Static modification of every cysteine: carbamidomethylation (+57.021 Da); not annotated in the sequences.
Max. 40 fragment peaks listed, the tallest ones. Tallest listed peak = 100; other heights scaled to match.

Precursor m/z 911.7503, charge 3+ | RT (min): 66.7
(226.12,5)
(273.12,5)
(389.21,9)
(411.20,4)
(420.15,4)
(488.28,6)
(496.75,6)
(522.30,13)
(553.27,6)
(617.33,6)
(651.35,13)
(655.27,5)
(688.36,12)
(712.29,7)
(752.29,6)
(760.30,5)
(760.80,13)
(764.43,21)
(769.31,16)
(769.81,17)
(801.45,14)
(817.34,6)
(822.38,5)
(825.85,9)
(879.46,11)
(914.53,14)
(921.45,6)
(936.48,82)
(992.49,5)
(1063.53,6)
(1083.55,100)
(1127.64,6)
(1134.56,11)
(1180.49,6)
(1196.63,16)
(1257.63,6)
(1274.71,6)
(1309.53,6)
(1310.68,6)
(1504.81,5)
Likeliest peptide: TGNM(ox)NFSHFGAENNLFGDLESLFR, probability 0.99
Formula: C120H173N33O39S; Matched intensity: 71%; Backbone bonds with an ion: 12 of 23; Taxon: Cupriavidus necator; Precursor neutral mass: 2732.229 Da; Residues whose order the peaks leave open: T1-N3, N5-A11, S21-R24
Peak assignments: y9 (1083.55), y8 (936.48), y6 (764.43), b14^2+ isotope (769.81), b14^2+ (769.31), y10 (1196.63), y4 (522.30), b14-NH3^2+ (760.80), y5 (651.35), y7 (879.46), b15^2+ (825.85), b13^2+ (712.29), b11 (1180.49), b15-NH3^2+ (817.34), b12 (1309.53), y11 (1310.68), b3 (273.12), b14-H2O^2+ (760.30), b12^2+ (655.27), b4 (420.15)
Looks chimeric with: FGVSAAAM(ox)AVAAAPGAGGAAAAEEQTEFNVILAEVGANK, 4+, precursor 912.71. Ions: y4 (389.21), y5 (488.28), y6 (617.33), y7 (688.36), y8 (801.45), b9 (822.38), y9 (914.53), b10 (921.45), b11 (992.49), b12 (1063.53), y11 (1127.64), b13 (1134.56), y12 (1274.71), y14 (1504.81)

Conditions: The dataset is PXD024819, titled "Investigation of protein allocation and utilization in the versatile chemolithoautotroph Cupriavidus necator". The origin of the sample is Cupriavidus necator H16. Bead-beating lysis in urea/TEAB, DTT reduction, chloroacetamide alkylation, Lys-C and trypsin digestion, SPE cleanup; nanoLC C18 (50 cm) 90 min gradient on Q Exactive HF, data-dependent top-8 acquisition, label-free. Sample details: strain: H16 (DSM 428); genome: GCA_000009285.2; material: whole cells; setting: chemostat steady state; medium: minimal medium, ammonium limitation (fructose carbon source); dilution rate: 0.20 per hour. Digestion: trypsin. Fragmentation was carried out by HCD, with Q Exactive HF as the instrument.